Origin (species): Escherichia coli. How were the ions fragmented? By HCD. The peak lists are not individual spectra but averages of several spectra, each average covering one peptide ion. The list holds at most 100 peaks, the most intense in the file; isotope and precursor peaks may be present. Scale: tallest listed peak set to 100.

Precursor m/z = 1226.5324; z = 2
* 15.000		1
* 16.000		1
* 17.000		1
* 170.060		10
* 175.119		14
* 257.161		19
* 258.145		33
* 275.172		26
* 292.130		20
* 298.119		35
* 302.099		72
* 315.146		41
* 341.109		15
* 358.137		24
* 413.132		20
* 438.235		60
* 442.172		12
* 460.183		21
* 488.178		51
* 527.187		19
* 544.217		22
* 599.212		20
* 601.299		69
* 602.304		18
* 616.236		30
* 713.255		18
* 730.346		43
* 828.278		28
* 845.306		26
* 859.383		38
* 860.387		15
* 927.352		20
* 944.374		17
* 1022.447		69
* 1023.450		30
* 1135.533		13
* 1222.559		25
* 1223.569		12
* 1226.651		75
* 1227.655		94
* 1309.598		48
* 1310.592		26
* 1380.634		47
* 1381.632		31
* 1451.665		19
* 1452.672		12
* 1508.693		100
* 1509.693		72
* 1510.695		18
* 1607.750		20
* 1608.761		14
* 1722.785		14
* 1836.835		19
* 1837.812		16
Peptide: N(deam)GEWQNDVGAASSIYEEYYQK, probability 99%
Formula: C108H150N26O40
Monoisotopic mass: 2451.0503 Da
Share of listed intensity explained: 81%
Protein: Spermidine/putrescine-binding periplasmic protein (potD, P0AFK9)
Location: 323-343
Fragment matches: 257.161 y2-H2O, 258.145 y2-NH3, 275.172 y2, 292.130 internal YQ, 302.099 b3, 315.146 internal WQ, 358.137 internal QND, 438.235 y3, 460.183 a4, 488.178 b4, 544.217 internal WQND, 599.212 b5-NH3, 601.299 y4, 602.304 y4 13C, 616.236 b5, 713.255 b6-NH3, 730.346 y5, 828.278 b7-NH3, 845.306 b7, 859.383 y6, 860.387 y6 13C, 927.352 b8-NH3, 944.374 b8, 1022.447 y7, 1023.450 y7 13C, 1135.533 y8, 1222.559 y9, 1223.569 y9 13C, 1309.598 y10, 1310.592 y10 13C, 1380.634 y11, 1381.632 y11 13C, 1451.665 y12, 1452.672 y12 13C, 1508.693 y13, 1509.693 y13 13C, 1510.695 y13 13C2, 1607.750 y14, 1608.761 y14 13C, 1836.835 y16, 1837.812 y16 13C